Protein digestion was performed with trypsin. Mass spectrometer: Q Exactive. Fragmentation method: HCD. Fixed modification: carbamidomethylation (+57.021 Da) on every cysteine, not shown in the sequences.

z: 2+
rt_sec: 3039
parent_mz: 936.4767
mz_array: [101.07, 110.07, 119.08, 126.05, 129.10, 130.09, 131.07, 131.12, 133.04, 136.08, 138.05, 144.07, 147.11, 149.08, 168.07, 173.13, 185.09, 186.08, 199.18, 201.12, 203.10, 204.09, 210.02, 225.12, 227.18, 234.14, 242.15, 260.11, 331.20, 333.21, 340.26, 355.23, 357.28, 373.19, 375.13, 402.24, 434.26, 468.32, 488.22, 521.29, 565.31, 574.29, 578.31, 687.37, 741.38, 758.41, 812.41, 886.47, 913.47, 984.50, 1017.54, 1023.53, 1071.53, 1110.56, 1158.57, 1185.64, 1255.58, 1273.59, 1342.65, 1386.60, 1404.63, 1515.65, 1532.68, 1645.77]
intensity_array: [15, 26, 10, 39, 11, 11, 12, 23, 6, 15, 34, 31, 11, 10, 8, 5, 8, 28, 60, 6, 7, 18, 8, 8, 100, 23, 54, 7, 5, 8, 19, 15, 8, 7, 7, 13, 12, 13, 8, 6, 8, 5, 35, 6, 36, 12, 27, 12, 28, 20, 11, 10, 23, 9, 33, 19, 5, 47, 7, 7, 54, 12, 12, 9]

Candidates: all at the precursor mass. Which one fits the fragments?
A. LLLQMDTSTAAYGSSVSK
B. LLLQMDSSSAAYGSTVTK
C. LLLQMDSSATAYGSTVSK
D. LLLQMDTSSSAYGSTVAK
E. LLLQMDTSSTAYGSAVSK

Best fit: C
Per candidate, the matched b and y ions number 11 for A, 11 for B, 19 for C, 9 for D and 11 for E.

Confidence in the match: 99%
Fragment matches: 147.11: y1, 234.14: y2, 333.21: y3, 434.26: y4, 521.29: y5, 578.31: y6, 741.38: y7, 812.41: y8, 913.47: y9, 984.50: y10, 1071.53: y11, 1158.57: y12, 1273.59: y13, 1404.63: y14, 1532.68: y15, 1645.77: y16, 227.18: b2, 340.26: b3, 468.32: b4, 129.10: y1-H2O, 130.09: y1-NH3, 1255.58: y13-H2O, 1386.60: y14-H2O, 1515.65: y15-NH3, 199.18: a2, 173.13: internal TV-CO, 201.12: internal TV, 242.15: internal LQ, 260.11: internal QM, 355.23: internal LLQ, 373.19: internal LQM, 375.13: internal QMD, 488.22: internal LQMD, 101.07: imm(Q), 136.08: imm(Y)